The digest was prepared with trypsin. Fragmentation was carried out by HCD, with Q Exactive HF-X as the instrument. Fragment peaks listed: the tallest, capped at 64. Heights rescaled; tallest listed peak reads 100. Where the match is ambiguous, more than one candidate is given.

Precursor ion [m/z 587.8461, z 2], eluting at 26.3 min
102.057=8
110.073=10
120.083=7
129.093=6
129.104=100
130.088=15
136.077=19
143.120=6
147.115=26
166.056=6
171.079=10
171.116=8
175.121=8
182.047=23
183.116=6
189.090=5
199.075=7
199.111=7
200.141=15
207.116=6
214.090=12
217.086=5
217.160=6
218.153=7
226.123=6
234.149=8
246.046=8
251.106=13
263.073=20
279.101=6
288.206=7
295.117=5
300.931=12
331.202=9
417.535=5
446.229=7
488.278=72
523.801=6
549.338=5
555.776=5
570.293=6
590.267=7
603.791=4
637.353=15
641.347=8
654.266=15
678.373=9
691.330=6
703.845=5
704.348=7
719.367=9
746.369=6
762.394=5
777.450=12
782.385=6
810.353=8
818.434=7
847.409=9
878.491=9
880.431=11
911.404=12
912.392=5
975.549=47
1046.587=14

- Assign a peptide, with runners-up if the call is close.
  KAPTVETTTVK - 0.99

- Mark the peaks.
  imm E: 102.057
y1-18: 129.104
y1-17: 130.088
y1: 147.115
b2-17: 183.116
b2: 200.141
y9^2: 488.278
y10^2: 523.801
y5: 549.338
y6: 678.373
y7: 777.450
y8: 878.491
y9: 975.549
y10: 1046.587

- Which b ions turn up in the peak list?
  b2.

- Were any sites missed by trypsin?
  1, C-terminal to K1.